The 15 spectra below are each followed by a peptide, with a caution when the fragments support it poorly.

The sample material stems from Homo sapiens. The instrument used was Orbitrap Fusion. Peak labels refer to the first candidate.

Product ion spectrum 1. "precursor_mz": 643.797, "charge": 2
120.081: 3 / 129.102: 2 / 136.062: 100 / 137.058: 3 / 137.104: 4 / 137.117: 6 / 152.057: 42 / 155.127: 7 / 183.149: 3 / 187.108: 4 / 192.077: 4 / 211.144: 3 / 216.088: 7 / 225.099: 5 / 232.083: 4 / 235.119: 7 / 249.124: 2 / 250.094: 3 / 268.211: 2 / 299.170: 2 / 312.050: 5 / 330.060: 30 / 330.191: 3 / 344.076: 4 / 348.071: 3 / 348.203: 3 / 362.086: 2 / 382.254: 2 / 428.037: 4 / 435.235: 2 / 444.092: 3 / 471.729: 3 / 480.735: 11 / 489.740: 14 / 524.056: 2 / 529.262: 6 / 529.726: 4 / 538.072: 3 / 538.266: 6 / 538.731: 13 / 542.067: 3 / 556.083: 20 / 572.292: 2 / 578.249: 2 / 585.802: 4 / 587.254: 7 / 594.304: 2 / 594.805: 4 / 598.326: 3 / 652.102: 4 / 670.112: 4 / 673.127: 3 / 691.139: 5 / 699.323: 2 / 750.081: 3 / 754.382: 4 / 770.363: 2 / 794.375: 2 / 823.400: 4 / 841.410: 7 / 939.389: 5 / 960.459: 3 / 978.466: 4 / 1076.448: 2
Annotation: y1-H2O 137.117, y1 155.127, a2 183.149, b2 211.144, y2 268.211, b3-H2O 330.191, b3 348.203, y3 382.254, b4 435.235, y9-H3PO4²⁺ 489.740, y9-H2O²⁺ 529.726, y10-H3PO4²⁺ 538.266, y9²⁺ 538.731, y10-H2O²⁺ 578.249, y10²⁺ 587.254, prec-H3PO4²⁺ 594.805, y5 598.326, y7-H3PO4 754.382, y8-H3PO4 841.410, y8 939.389, y9-H3PO4 978.466, y9 1076.448
Putative peptide: LPHSS[+79.9663]SSENIK[+8.0142] (50%); else LPHSSS[+79.9663]SENIK[+8.0142] (40%); else LPHSSSS[+79.9663]ENIK[+8.0142] (5%)
Positional isomers that this scan does not fully resolve.
Protein: Protein phosphatase Slingshot homolog 2 (SSH2, Q76I76)

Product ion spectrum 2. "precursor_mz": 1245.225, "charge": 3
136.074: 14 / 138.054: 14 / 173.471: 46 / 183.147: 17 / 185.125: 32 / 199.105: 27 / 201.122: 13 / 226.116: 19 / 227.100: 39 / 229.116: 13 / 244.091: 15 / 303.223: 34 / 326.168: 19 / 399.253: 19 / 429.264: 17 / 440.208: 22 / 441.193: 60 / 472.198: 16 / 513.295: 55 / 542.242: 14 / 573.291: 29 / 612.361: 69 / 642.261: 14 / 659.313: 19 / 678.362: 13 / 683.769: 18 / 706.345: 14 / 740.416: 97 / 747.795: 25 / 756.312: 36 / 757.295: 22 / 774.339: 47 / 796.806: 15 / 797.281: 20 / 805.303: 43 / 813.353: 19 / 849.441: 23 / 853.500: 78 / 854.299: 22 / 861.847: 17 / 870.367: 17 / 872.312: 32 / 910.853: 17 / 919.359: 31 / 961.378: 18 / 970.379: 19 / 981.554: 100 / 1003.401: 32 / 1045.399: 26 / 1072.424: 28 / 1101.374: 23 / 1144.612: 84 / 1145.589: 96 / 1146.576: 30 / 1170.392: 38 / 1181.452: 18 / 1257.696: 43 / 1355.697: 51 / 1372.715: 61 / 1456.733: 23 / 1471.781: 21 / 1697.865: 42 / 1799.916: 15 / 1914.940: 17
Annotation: Y immonium 136.074, y1 185.125, internal-TP 199.105, internal-DI-CO 201.122, internal-PE 227.100, internal-DI 229.116, internal-QD 244.091, b2 303.223, internal-PEV 326.168, y3 399.253, b4-H3PO4 429.264, internal-PVQD 440.208, internal-PEVD 441.193, internal-QDID 472.198, y4 513.295, y5 612.361, b5 642.261, b6-H3PO4 659.313, y11-NH3²⁺ 678.362, b13-H3PO4²⁺ 683.769, y6 740.416, b14-H3PO4²⁺ 747.795, b6 757.295, b7-H3PO4 774.339, b15-H3PO4²⁺ 805.303, y14²⁺ 849.441, y7 853.500, b15²⁺ 854.299, b16-H3PO4²⁺ 861.847, b7 872.312, b16²⁺ 910.853, b17-H3PO4²⁺ 919.359, y8 981.554, b10-H3PO4 1003.401, b10 1101.374, y9 1144.612, b11-H3PO4 1170.392, b21²⁺ 1181.452, y10 1257.696, y11-NH3 1355.697, y11 1372.715, y12 1471.781, y14 1697.865
Putative peptide: R[+10.0083]K[+8.0142]GS[+79.9663]DDDGGDS[+79.9663]PVQDIDTPEVDLYQLQVNTLR[+10.0083] (99%)
Monoisotopic mass: 3732.6552 Da | Cleavages seen: 19 of 31 | Protein: Histone deacetylase complex subunit SAP30 (SAP30, O75446)

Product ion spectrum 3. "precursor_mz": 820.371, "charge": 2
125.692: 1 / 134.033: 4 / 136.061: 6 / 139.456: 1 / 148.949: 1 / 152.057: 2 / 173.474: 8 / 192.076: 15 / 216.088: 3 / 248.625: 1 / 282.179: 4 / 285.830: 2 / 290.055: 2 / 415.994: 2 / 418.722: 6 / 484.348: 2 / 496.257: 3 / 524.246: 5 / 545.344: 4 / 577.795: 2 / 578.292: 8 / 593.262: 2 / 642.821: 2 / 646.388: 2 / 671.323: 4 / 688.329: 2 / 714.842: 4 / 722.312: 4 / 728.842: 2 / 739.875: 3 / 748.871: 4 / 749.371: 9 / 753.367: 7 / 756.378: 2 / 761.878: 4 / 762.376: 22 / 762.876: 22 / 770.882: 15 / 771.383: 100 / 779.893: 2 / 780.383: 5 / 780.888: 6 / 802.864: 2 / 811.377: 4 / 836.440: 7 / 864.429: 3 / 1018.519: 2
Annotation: y2 282.179, a5 496.257, b5 524.246, y4 545.344, y10-H3PO4²⁺ 578.292, b6-H3PO4 593.262, y11-H3PO4²⁺ 642.821, y5 646.388, y12-H3PO4²⁺ 671.323, y13-H3PO4²⁺ 714.842, b7-H3PO4 722.312, prec-H3PO4²⁺ 771.383, prec-H2O²⁺ 811.377, y9-H3PO4 1018.519
Putative peptide: LSGEHS[+79.9663]ESSTPR[+10.0083]PR[+10.0083] (55%); else LSGEHSES[+79.9663]STPR[+10.0083]PR[+10.0083] (20%); else LSGEHSESS[+79.9663]TPR[+10.0083]PR[+10.0083] (20%)
Positional isomers that this scan does not fully resolve.
Protein: Pogo transposable element with ZNF domain (POGZ, Q7Z3K3)

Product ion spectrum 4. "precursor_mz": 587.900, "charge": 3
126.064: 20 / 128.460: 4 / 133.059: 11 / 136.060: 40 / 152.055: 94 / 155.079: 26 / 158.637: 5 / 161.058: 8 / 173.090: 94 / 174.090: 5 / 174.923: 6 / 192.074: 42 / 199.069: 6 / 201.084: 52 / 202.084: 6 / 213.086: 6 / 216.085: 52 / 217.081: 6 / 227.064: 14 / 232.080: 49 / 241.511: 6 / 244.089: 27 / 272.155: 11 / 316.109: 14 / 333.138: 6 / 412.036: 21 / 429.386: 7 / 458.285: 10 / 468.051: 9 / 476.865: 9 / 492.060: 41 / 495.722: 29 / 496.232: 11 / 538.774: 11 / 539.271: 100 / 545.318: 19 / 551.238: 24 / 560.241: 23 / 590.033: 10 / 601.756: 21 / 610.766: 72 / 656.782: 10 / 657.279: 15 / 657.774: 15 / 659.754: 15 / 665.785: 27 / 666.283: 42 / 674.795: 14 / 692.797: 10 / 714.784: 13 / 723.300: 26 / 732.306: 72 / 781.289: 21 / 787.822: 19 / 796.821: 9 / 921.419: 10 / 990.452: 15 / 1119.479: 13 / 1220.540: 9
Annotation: a2 173.090, a2 M+1 174.090, b2 201.084, b2 M+1 202.084, b3 316.109, y3 458.285, y8-H3PO4²⁺ 495.722, y8-H3PO4²⁺ M+1 496.232, y4 545.318, y9-H3PO4²⁺ 560.241, y10-H3PO4²⁺ 610.766, y10²⁺ 659.754, y11-H3PO4²⁺ 674.795, y11-H2O²⁺ 714.784, y12-H3PO4²⁺ 732.306, y12²⁺ 781.289, y13-H3PO4²⁺ 796.821, y7 921.419, y9-H3PO4 1119.479
Putative peptide: AEDQTES[+79.9663]SC[+57.0215]ESHR[+10.0083]K[+8.0142] (85%); else AEDQTESS[+79.9663]C[+57.0215]ESHR[+10.0083]K[+8.0142] (10%)
Positional isomers that this scan does not fully resolve.
Monoisotopic mass: 1760.6792 Da | Cleavages seen: 6 of 13 | Protein: Multiple myeloma tumor-associated protein 2 (MMTAG2, Q9BU76)

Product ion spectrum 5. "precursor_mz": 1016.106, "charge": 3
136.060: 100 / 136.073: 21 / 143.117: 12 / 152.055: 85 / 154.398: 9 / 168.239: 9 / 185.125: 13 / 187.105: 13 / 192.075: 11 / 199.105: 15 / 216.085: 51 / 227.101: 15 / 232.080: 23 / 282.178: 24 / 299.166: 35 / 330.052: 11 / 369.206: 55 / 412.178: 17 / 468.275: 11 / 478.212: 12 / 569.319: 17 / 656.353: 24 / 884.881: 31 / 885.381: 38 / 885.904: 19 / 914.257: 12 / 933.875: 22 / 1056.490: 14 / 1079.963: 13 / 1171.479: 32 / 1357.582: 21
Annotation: Y immonium 136.073, a2 143.117, y1 185.125, internal-SV 187.105, internal-TP 199.105, internal-EP 227.101, y2 282.178, b3 299.166, y3 369.206, internal-PEGQ 412.178, y4 468.275, y5 569.319, y6 656.353, y17-H3PO4²⁺ 884.881, y17-H3PO4²⁺ M+1 885.381, y17²⁺ 933.875, y10-H3PO4 1056.490, y11-H3PO4 1171.479, y13-H3PO4 1357.582
Putative peptide: GIQLYDTPYEPEGQSVDSDS[+79.9663]ESTVSPR[+10.0083] (60%); else GIQLYDTPYEPEGQSVDS[+79.9663]DSESTVSPR[+10.0083] (40%)
Positional isomers that this scan does not fully resolve.
Protein: SH2 domain-containing adapter protein B (SHB, Q15464)

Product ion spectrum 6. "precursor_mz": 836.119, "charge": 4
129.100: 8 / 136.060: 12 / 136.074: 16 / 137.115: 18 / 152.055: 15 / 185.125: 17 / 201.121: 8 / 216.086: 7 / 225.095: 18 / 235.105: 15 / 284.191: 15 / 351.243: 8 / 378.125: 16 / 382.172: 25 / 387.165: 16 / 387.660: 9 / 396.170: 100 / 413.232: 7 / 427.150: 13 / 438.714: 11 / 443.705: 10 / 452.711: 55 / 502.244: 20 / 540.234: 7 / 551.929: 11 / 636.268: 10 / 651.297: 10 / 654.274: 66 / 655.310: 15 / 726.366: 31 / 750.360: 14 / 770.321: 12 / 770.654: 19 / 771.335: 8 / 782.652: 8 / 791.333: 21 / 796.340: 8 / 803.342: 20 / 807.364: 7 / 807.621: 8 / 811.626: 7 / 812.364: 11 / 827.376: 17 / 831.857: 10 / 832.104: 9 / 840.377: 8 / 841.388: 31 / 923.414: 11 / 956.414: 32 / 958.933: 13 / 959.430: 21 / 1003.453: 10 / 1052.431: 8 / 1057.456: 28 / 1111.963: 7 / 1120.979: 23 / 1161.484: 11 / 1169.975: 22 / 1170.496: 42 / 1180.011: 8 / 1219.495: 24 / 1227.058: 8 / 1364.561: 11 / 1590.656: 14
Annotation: Y immonium 136.074, y1 185.125, internal-VT 201.121, b2 225.095, y2 284.191, b7-H2O²⁺ 387.165, b7-NH3²⁺ 387.660, b7²⁺ 396.170, y3 413.232, b4 427.150, b8-H2O²⁺ 443.705, b8²⁺ 452.711, b9²⁺ 502.244, b5 540.234, b6-H2O 636.268, b6 654.274, y6 726.366, b7 791.333, prec-NH3⁴⁺ 831.857, prec-NH3⁴⁺ M+1 832.104, y7 841.388, y8 956.414, y9 1057.456, y20-H3PO4²⁺ 1120.979, y20²⁺ 1169.975, y20²⁺ M+1 1170.496, y21²⁺ 1219.495, y22-H3PO4²⁺ 1227.058, y14 1590.656
Putative peptide: HSSDINHLVTQGR[+10.0083]ES[+79.9663]PEGSYTDDANQEVR[+10.0083] (95%)
Monoisotopic mass: 3340.4497 Da | Cleavages seen: 15 of 28 | Protein: Formin-binding protein 1-like (FNBP1L, Q5T0N5)

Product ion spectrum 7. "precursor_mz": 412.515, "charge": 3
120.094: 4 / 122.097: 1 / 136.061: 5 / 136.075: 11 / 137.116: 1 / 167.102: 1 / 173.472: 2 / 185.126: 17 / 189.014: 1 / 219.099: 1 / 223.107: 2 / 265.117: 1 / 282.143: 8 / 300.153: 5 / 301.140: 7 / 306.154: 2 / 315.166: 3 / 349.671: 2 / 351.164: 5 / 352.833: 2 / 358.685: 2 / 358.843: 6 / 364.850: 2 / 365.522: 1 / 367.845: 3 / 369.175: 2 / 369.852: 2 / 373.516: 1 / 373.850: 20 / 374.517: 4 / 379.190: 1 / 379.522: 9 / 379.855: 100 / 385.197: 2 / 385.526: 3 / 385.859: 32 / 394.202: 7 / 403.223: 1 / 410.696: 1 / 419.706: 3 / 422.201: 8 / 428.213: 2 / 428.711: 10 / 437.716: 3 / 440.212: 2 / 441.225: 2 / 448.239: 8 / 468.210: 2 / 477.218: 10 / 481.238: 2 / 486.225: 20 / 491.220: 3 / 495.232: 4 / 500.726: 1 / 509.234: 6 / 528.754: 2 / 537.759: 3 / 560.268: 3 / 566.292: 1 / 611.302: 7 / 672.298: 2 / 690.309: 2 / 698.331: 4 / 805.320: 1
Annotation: Y immonium 136.075, y1 185.126, b2-NH3 265.117, b2 282.143, y2 300.153, y4²⁺ 315.166, b3-H2O 351.164, b3 369.175, prec-H3PO4³⁺ 379.855, y6-H3PO4²⁺ 385.197, b7-H3PO4²⁺ 419.706, b4-H2O 422.201, y7-H3PO4²⁺ 428.711, b4 440.212, b8-H3PO4²⁺ 477.218, y8-H3PO4²⁺ 486.225, b5-H3PO4 509.234, b6-H3PO4 672.298
Putative peptide: R[+10.0083]DSAS[+79.9663]YR[+10.0083]DR[+10.0083] (85%); else R[+10.0083]DS[+79.9663]ASYR[+10.0083]DR[+10.0083] (10%)
Positional isomers that this scan does not fully resolve.
Monoisotopic mass: 1234.5234 Da | Cleavages seen: 6 of 8 | Protein: Probable ATP-dependent RNA helicase DDX17 (DDX17, Q92841)

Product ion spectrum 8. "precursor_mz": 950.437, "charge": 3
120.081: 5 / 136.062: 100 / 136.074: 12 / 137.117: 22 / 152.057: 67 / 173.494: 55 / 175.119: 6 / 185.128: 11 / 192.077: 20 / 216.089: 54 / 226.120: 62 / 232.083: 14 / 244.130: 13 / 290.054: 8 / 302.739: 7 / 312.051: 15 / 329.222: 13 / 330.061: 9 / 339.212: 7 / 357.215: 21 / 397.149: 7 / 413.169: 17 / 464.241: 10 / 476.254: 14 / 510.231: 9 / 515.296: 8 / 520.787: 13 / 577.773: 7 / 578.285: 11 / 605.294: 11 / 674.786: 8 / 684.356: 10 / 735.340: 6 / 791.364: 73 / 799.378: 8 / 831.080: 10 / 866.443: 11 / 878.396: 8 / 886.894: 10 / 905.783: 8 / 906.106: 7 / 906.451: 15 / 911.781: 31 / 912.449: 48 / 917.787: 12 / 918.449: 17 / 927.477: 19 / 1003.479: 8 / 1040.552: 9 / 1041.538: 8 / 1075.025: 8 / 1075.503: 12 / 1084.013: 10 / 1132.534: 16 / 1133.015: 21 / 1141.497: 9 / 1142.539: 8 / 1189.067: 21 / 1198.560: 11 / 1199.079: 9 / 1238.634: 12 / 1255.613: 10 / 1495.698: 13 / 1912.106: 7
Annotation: F immonium 120.081, y1 185.128, b3-H2O 226.120, b3 244.130, a4 329.222, b4-H2O 339.212, b4 357.215, internal-DSGH 397.149, y8²⁺ 464.241, y4 476.254, y9²⁺ 520.787, y10²⁺ 578.285, y5 605.294, y7 791.364, b9 866.443, y17-H3PO4²⁺ 886.894, prec-H3PO4³⁺ 917.787, y8 927.477, y9 1040.552, y21-H3PO4²⁺ 1084.013, y21²⁺ 1133.015, b13 1238.634
Putative peptide: GSVILDSGHLSTASSS[+79.9663]DDLK[+8.0142]GEEGSFR[+10.0083] (40%); else GSVILDSGHLSTASS[+79.9663]SDDLK[+8.0142]GEEGSFR[+10.0083] (30%); else GSVILDSGHLSTAS[+79.9663]SSDDLK[+8.0142]GEEGSFR[+10.0083] (20%); else GSVILDSGHLS[+79.9663]TASSSDDLK[+8.0142]GEEGSFR[+10.0083] (5%)
Positional isomers that this scan does not fully resolve.
Protein: Unconventional myosin-XVIIIa (MYO18A, Q92614)

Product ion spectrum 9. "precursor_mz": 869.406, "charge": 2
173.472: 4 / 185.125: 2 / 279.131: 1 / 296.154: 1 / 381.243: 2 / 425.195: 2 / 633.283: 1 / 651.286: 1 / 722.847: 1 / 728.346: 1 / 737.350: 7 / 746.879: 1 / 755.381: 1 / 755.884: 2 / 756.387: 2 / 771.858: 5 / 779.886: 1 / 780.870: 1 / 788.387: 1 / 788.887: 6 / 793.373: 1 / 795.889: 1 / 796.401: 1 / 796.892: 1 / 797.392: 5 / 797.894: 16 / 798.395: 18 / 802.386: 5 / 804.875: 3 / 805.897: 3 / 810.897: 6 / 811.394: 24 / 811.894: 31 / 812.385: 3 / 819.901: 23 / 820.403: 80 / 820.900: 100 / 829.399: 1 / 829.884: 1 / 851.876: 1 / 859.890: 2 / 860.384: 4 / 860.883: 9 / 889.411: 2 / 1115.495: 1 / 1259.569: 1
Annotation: y1 185.125, b2-NH3 279.131, b2 296.154, y3 381.243, b3 425.195, b5-H2O 633.283, b5 651.286, b14-H3PO4²⁺ 728.346, y14-H3PO4²⁺ 755.884, y14-H3PO4²⁺ M+1 756.387, b7 793.373, y14²⁺ 804.875, prec-H3PO4²⁺ 820.403, prec-H3PO4²⁺ M+1 820.900, prec-H2O²⁺ 860.384, prec-NH3²⁺ 860.883, b12-H3PO4 1259.569
Putative peptide: ER[+10.0083]EPEAASSR[+10.0083]GS[+79.9663]PVR[+10.0083] (65%); else ER[+10.0083]EPEAAS[+79.9663]SR[+10.0083]GSPVR[+10.0083] (20%); else ER[+10.0083]EPEAASS[+79.9663]R[+10.0083]GSPVR[+10.0083] (15%)
Positional isomers that this scan does not fully resolve.
Protein: Ubiquitin carboxyl-terminal hydrolase 39 (USP39, Q53GS9)

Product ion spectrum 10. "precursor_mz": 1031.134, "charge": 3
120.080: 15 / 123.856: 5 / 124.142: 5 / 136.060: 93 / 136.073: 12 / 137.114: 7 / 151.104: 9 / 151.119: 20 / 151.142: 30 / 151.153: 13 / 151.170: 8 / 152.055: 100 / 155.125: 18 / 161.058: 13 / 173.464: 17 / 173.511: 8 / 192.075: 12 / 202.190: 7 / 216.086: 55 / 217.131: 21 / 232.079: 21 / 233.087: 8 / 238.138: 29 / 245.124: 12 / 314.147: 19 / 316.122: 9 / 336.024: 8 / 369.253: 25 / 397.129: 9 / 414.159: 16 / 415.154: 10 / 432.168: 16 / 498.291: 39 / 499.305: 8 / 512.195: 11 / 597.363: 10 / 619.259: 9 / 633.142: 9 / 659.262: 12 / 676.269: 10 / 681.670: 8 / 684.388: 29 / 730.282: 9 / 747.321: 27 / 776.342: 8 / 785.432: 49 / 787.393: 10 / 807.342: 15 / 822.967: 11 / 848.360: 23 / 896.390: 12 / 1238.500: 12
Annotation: nothing assigned
Putative peptide: unassigned

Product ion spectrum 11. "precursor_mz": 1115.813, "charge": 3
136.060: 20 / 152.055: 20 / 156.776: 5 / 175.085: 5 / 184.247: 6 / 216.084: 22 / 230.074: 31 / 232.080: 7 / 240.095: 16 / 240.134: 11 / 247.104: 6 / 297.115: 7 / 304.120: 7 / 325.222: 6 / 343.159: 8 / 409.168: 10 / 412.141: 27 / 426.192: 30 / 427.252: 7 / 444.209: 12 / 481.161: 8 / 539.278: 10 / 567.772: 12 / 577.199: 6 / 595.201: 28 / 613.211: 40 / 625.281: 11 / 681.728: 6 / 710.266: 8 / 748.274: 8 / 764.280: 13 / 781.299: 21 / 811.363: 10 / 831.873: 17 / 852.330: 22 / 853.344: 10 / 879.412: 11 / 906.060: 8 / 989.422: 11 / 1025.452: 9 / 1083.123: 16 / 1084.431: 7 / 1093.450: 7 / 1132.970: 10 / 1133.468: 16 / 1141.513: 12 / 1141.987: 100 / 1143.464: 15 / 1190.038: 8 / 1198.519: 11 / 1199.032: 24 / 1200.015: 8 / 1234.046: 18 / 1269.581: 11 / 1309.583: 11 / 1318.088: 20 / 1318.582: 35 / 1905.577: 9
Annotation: nothing assigned
Putative peptide: none found

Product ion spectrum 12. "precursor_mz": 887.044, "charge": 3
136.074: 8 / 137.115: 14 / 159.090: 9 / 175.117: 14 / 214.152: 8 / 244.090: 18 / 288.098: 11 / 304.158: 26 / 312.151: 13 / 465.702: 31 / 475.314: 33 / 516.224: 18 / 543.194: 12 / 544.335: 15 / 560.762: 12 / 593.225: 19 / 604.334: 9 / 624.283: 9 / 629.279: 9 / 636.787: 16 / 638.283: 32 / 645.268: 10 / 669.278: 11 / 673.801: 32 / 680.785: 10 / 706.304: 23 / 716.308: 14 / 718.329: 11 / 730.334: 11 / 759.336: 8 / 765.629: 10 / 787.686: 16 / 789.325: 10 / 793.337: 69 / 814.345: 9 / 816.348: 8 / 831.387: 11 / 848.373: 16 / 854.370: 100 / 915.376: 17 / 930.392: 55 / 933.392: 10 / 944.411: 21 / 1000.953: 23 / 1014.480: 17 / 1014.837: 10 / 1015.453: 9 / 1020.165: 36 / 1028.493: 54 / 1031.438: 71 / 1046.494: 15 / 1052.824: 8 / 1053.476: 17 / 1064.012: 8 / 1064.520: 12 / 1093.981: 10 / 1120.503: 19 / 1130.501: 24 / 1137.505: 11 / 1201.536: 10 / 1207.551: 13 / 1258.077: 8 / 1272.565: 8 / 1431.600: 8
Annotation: W immonium 159.090, y1 175.117, b3-H3PO4 288.098, y2 304.158, y7²⁺ 465.702, y8²⁺ 516.224, y4 593.225, y11²⁺ 636.787, b11-H3PO4²⁺ 645.268, b12-H3PO4²⁺ 680.785, y5 706.304, b13-H3PO4²⁺ 716.308, y20³⁺ 787.686, b7-H3PO4 789.325, y6 793.337, y14-NH3²⁺ 814.345, b15-H3PO4²⁺ 816.348, prec-H3PO4³⁺ 854.370, y7 930.392, y16²⁺ 944.411, y17²⁺ 1000.953, y8 1031.438, y18²⁺ 1093.981, y9 1130.501, y19²⁺ 1137.505, y10 1201.536, y11 1272.565, b13-H3PO4 1431.600
Putative peptide: S[+79.9663]MSSWLDKQEDAAVTHSIC[+57.0215]EER (65%); else SMS[+79.9663]SWLDKQEDAAVTHSIC[+57.0215]EER (30%)
Positional isomers that this scan does not fully resolve.
Protein: Sarcoma antigen 1 (SAGE1, Q9NXZ1)

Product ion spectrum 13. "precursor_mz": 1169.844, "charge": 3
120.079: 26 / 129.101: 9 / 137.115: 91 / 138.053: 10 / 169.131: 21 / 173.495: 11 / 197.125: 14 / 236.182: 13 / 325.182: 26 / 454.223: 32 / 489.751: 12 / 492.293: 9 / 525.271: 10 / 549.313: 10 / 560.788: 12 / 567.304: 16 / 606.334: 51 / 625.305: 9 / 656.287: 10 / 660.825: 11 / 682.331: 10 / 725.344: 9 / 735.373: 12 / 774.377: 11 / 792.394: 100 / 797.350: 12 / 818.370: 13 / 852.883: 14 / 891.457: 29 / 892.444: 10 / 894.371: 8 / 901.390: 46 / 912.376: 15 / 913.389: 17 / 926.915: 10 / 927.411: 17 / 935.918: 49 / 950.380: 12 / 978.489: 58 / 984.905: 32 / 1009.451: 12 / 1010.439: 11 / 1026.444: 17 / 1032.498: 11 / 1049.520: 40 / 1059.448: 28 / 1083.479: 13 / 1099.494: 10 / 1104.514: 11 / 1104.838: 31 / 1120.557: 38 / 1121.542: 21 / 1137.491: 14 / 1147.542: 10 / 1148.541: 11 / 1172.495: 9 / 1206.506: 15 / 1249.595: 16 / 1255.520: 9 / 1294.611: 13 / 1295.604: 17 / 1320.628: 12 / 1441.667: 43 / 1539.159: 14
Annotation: F immonium 120.079, y1-H2O 137.115, internal-VP-CO 169.131, internal-VP 197.125, b2 236.182, internal-PVQ 325.182, internal-PVQE 454.223, y11²⁺ 489.751, y5 492.293, y12²⁺ 525.271, y6 549.313, y13²⁺ 560.788, internal-PVQEI 567.304, y7 606.334, y14²⁺ 625.305, y15²⁺ 660.825, internal-PVQEID 682.331, y16²⁺ 725.344, y8 735.373, y9-H2O 774.377, y9 792.394, y18²⁺ 818.370, y19-H3PO4²⁺ 852.883, y10 891.457, y11 978.489, y21-H3PO4²⁺ 984.905, y12-NH3 1032.498, y12 1049.520, y13 1120.557, y13 M+1 1121.542, b10 1147.542, b10 M+1 1148.541, y14 1249.595, b11 1294.611, b11 M+1 1295.604, y15 1320.628, b12 1441.667, y30-H3PO4²⁺ 1539.159
Putative peptide: K[+8.0142]VPVQEIDDDFFPS[+79.9663]S[+79.9663]GEEAEAASVGEGGGGGR[+10.0083]K[+8.0142] (99%)
Monoisotopic mass: 3506.5126 Da | Cleavages seen: 17 of 32 | Protein: DNA excision repair protein ERCC-6 (ERCC6, Q03468)

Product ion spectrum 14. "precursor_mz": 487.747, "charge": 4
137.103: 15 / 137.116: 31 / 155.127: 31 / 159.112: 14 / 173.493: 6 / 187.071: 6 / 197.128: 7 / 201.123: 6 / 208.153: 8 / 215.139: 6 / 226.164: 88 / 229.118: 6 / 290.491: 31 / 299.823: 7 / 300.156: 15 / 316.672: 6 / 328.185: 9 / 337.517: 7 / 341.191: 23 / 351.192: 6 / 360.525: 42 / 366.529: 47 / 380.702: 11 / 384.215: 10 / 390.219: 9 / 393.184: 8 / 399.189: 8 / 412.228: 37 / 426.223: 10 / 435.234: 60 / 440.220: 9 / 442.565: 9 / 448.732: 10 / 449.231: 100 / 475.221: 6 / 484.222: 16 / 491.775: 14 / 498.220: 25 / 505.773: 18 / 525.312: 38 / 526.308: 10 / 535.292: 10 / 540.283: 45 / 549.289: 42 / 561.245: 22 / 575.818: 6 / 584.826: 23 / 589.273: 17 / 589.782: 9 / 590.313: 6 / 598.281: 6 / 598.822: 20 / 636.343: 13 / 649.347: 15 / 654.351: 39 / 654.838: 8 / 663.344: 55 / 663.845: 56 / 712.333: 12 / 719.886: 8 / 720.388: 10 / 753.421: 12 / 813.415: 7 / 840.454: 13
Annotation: y1-H2O 137.116, y1 155.127, internal-AD 187.071, internal-LS 201.123, y2-H2O 208.153, y2 226.164, internal-VE 229.118, internal-LAD 300.156, b5-H3PO4²⁺ 316.672, y3 341.191, b6-H3PO4²⁺ 380.702, b9³⁺ 399.189, y4 412.228, b7-H3PO4²⁺ 449.231, b11³⁺ 475.221, b7²⁺ 498.220, b8-H3PO4²⁺ 505.773, y5 525.312, y5 M+1 526.308, b9-H3PO4²⁺ 549.289, b9-H2O²⁺ 589.273, b9-H2O²⁺ M+1 589.782, b9²⁺ 598.281, b10-H3PO4²⁺ 598.822, y6-H2O 636.343, y6 654.351, b11-H3PO4²⁺ 663.344, b11-H3PO4²⁺ M+1 663.845, b11²⁺ 712.333, b12-H3PO4²⁺ 719.886, b12-H3PO4²⁺ M+1 720.388, y7 753.421, y8 840.454
Putative peptide: R[+10.0083]TES[+79.9663]R[+10.0083]QHLSVELADAK[+8.0142] (65%); else R[+10.0083]T[+79.9663]ESR[+10.0083]QHLSVELADAK[+8.0142] (35%)
Positional isomers that this scan does not fully resolve.
Protein: Girdin (CCDC88A, Q3V6T2)

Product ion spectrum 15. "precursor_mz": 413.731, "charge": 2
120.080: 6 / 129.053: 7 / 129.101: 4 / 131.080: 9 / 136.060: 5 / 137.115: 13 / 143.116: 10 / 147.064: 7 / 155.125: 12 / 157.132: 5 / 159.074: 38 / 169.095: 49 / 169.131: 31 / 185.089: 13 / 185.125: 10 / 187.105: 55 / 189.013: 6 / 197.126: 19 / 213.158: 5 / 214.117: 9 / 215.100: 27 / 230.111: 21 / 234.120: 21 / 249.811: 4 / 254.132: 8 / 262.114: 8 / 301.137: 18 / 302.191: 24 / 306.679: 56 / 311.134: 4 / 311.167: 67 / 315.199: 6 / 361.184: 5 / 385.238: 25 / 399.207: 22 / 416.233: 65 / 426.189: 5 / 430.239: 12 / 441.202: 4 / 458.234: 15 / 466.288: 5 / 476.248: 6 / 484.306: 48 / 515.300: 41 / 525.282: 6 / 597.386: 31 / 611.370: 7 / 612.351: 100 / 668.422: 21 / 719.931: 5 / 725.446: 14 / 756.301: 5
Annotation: F immonium 120.080, y1-H2O 137.115, y1 155.125, internal-PV-CO 169.131, a2 187.105, internal-PV 197.126, internal-VN 214.117, b2 215.100, internal-NF-CO 234.120, internal-NF 262.114, y2 302.191, y5²⁺ 306.679, internal-PVN 311.167, internal-VNF 361.184, y3-NH3 399.207, y3 416.233, internal-DPVN 426.189, internal-PVNF 458.234, y4 515.300, y5 612.351
Putative peptide: VDPVNFK[+8.0142] (99%)
Monoisotopic mass: 825.4476 Da | Cleavages seen: 5 of 6